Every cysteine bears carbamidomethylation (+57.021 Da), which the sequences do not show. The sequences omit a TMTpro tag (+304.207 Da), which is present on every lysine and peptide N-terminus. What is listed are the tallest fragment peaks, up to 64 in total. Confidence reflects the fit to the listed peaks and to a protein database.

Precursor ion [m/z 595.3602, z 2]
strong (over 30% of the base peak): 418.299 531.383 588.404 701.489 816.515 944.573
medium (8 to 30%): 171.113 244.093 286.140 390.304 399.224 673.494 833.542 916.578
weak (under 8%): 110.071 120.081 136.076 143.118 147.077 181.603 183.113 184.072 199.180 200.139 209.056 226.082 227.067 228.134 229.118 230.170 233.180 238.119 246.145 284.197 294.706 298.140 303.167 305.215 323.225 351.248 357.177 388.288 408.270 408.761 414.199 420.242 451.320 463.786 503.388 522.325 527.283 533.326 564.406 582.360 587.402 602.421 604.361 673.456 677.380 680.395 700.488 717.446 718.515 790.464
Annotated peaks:
mz,ion
147.077,y2 +AG
246.145,y3 +V
418.299,b1 +I
531.383,b2 +I
588.404,b3 +G
701.489,b4 +L
816.515,b5 +D
944.573,b6 +Q
228.134,y3-H2O
357.177,y4-NH3
390.304,a1
503.388,a2
673.494,a4
916.578,a6
143.118,internal IG-CO
171.113,internal IG
229.118,internal LD
244.093,internal DQ
284.197,internal IGL
286.140,internal GLD
399.224,internal IGLD
414.199,internal GLDQ
305.215,tag ion
Proposed sequence: IIGLDQVAG, probability 99%
Chemical formula: C47[13C]7H93N11[15N]2O16 | Bonds covered: 7 of 8 | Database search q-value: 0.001 | Taxon: Mus musculus | Termini: one end was not made by the enzyme

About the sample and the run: The origin of the sample is Mus musculus. Sample conditions: multiplex: pooled TMTpro-16plex channels of mixed experimental conditions. The proteins underwent trypsin digestion. Fragmentation by HCD; spectra measured on Orbitrap Eclipse.